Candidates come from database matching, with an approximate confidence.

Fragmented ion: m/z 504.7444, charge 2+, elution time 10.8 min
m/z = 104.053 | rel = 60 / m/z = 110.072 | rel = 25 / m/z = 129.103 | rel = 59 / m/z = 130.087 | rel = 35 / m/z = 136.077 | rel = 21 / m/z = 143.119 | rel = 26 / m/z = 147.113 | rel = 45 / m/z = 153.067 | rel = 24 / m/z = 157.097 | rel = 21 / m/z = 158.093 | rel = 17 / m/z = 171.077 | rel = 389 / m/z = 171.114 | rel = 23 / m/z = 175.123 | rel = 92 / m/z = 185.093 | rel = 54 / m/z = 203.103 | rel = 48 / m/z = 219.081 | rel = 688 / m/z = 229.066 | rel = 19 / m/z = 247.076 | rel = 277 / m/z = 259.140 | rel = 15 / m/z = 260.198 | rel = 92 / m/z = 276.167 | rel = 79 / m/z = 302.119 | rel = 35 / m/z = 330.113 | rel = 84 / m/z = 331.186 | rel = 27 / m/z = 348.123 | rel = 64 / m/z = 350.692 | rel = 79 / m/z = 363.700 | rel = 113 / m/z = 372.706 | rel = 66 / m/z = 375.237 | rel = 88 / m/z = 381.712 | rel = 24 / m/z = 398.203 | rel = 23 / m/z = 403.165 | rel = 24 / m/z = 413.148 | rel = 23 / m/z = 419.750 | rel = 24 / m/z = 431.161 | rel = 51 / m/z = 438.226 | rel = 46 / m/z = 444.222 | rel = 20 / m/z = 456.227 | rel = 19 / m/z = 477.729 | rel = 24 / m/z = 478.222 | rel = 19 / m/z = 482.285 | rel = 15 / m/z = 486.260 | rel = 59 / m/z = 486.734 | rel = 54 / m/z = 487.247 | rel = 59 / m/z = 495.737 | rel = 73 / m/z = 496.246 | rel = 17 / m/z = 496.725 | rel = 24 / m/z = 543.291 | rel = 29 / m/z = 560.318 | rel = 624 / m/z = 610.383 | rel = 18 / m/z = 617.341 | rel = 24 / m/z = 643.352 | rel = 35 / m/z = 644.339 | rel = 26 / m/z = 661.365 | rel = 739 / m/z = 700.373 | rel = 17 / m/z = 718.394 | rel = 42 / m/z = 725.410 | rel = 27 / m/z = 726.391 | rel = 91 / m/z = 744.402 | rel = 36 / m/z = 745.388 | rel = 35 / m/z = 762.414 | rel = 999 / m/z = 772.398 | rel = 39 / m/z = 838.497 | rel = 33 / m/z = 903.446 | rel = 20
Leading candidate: DMTTGQVTR
Chance of being right: 0.99
Modified residues: none; Molecular formula: C39H69N13O16S; Calculated monoisotopic mass: 1007.4706 Da; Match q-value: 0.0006; Protein's organism: Nitratidesulfovibrio vulgaris; Order not fixed by the main ion series: D1-M2, G5-Q6, T8-R9
Matched peaks: 104.053 -> Imm-M, 158.093 -> y1-NH3, 185.093 -> internal-TT-H2O, 203.103 -> internal-TT, 219.081 -> a2, 229.066 -> b2-H2O, 247.076 -> b2, 259.140 -> y2-NH3, 276.167 -> y2, 330.113 -> b3-H2O, 331.186 -> y6²⁺, 348.123 -> b3, 372.706 -> y7-H2O²⁺, 375.237 -> y3, 381.712 -> y7²⁺, 431.161 -> b4-H2O, 438.226 -> y8-H2O²⁺, 495.737 -> p-H2O²⁺, 543.291 -> y5-NH3, 560.318 -> y5, 643.352 -> y6-H2O, 644.339 -> y6-NH3, 661.365 -> y6, 744.402 -> y7-H2O, 745.388 -> y7-NH3, 762.414 -> y7

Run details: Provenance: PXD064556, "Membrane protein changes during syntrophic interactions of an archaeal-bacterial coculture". Species in the dataset: Nitratidesulfovibrio vulgaris str. Hildenborough and Methanococcus maripaludis S2. Sample details: material: whole cells; medium: CCMA medium, anaerobic, 37 °C; time: stationary phase. Digestion: trypsin. Fragmentation by HCD; spectra measured on Orbitrap Exploris 480.